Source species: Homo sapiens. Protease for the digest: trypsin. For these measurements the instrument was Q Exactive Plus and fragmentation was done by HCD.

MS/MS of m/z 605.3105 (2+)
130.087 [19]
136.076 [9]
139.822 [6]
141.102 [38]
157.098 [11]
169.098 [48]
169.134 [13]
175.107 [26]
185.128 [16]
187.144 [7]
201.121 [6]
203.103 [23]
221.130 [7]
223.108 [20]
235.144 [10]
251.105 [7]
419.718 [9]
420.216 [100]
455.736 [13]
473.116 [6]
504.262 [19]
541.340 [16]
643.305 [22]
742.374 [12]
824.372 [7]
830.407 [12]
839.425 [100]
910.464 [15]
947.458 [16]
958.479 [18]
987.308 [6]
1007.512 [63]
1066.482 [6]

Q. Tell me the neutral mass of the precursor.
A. 1208.606 Da [(m/z − 1.00728) × 2].

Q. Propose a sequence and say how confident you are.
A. {"TTPAPVNQTDR(+10)": 0.99}

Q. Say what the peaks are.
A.
m/z 141.102: internal-PA-CO
m/z 169.098: internal-PA
m/z 175.107: a2
m/z 185.128: y1
m/z 203.103: b2
m/z 420.216: y7++
m/z 455.736: y8++
m/z 504.262: y9++
m/z 643.305: y5
m/z 742.374: y6
m/z 839.425: y7
m/z 910.464: b9
m/z 1007.512: y9

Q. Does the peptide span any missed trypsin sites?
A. It has none.

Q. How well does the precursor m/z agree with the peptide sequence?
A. m/z calculated: 605.3085. Resulting error: +3.3 ppm.

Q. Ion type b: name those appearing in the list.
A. b2 and b9.